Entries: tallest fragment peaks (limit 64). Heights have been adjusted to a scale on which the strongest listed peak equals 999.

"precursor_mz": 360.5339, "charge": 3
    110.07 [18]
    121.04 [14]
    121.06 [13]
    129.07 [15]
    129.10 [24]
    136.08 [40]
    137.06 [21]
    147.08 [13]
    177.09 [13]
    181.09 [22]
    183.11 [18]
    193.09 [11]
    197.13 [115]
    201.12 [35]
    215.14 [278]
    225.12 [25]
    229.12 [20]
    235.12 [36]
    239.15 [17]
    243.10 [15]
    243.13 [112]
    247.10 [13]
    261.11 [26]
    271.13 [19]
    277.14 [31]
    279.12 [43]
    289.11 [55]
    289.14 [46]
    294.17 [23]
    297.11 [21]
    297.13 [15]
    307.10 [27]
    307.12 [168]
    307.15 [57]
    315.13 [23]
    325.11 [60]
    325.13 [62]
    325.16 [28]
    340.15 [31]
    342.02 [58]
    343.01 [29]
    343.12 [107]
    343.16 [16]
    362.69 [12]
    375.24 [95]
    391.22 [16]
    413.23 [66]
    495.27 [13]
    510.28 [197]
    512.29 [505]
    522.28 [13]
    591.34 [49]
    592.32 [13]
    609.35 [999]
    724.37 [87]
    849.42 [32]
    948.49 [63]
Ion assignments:
y3: 375.24
y4: 512.29
y5: 609.35
y6: 724.37
y6^2+: 362.69
b2: 243.13
y2-H2O: 201.12
y4-NH3: 495.27
y5-H2O: 591.34
y5-NH3: 592.32
y8-H2O: 948.49
b2-H2O: 225.12
a2: 215.14
int(ID): 229.12
int(PH): 235.12
int(HR): 294.17
int(PHR): 391.22
imm H: 110.07
Sequence: IEIDPHRTV
Reliability: secure
Could also be: n/a
Modified residues: none
Chemical formula: C47H78N14O15
Theoretical neutral mass: 1078.5771 Da
Precursor error: +2.6 ppm
Taxon: Homo sapiens
Order not fixed by the main ion series: I1-E2, R7-V9

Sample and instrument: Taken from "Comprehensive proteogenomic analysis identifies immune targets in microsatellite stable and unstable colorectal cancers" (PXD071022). The sample comes from Homo sapiens. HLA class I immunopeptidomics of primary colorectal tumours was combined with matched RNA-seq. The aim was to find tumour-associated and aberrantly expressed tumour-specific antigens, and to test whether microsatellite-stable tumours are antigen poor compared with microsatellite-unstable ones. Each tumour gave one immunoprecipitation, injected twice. Sample details: material: primary tumor tissue (large intestine); clinical group: mucinous adenocarcinoma; extract: HLA class I peptides (W6/32 immunoprecipitation). These are peptides measured without any protease digest. Instrument for these spectra: Orbitrap Ascend.